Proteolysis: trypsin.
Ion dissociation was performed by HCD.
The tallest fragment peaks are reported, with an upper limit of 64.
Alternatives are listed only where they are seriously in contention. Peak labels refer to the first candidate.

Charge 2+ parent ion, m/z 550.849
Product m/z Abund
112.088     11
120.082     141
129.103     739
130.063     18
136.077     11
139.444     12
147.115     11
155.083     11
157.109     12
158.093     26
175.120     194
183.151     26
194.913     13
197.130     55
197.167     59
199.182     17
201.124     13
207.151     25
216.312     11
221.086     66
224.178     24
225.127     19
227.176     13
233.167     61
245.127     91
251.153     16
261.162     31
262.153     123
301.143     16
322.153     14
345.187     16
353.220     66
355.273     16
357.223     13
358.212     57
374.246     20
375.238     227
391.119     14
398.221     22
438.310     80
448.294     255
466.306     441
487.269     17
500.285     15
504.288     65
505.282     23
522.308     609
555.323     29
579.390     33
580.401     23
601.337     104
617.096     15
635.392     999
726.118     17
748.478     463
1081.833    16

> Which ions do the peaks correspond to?
imm(R-NH3) = 112.088, imm(F) = 120.082, y1-H2O = 157.109, y1-NH3 = 158.093, y1 = 175.120, a2 = 197.130, int. LL-CO = 199.182, int. LS = 201.124, b2 = 225.127, int. LL = 227.176, int. LF-CO = 233.167, y2-NH3 = 245.127, int. LF = 261.162, y2 = 262.153, b3 = 353.220, int. LKL = 355.273, y3-H2O = 357.223, y3-NH3 = 358.212, int. LLF = 374.246, y3 = 375.238, a4 = 438.310, b4-H2O = 448.294, b4 = 466.306, y4-NH3 = 505.282, y4 = 522.308, b5 = 579.390, y5 = 635.392, y6 = 748.478

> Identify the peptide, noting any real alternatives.
[Gln->pyro-Glu]-QLKLLFLSR - secure, 99%

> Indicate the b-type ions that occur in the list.
b2, b3, b4 and b5.

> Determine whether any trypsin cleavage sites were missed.
Missed after K3; count 1.

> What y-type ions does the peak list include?
y1, y2, y3, y4, y5 and y6.